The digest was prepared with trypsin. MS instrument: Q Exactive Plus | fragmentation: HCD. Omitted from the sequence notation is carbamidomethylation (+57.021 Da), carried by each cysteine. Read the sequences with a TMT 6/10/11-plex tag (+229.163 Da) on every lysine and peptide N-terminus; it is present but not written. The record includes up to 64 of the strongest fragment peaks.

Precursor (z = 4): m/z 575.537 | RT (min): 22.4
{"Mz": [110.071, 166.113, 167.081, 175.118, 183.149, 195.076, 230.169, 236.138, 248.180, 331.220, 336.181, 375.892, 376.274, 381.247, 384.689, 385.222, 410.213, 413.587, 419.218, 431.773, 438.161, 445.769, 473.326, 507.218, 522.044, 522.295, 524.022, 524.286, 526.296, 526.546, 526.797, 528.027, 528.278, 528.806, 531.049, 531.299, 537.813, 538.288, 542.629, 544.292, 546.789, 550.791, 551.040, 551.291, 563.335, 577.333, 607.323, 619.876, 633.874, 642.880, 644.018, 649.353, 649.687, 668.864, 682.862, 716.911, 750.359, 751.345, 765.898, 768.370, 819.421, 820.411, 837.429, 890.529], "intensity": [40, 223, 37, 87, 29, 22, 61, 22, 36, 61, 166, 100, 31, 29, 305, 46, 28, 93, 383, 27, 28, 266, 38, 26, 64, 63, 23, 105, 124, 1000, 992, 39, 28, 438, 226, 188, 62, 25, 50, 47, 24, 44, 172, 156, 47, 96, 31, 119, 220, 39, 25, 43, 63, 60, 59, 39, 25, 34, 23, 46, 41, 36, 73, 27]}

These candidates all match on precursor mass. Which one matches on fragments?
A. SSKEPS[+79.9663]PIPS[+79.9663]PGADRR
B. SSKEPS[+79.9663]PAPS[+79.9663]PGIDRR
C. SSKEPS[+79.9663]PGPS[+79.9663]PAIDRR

Selected: A, SSKEPS[+79.9663]PIPS[+79.9663]PGADRR. A count of matched b and y ions gives 8 for A, 6 for B and 6 for C.

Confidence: almost certain, 99%
Fragment assignments: 166.113 y2^2, 175.118 y1, 230.169 cleaved tag, 331.220 y2, 336.181 y6^2, 381.247 b3^2, 419.218 y8-98^2, 445.769 b4^2, 524.286 y10-98^2, 528.806 b6-98^2, 551.040 precursor-98^4, 551.291 precursor-98^4 iso1, 577.333 b7-98^2, 633.874 b8-98^2, 682.862 b8^2, 765.898 b10-98^2, 837.429 y8-98, 890.529 b4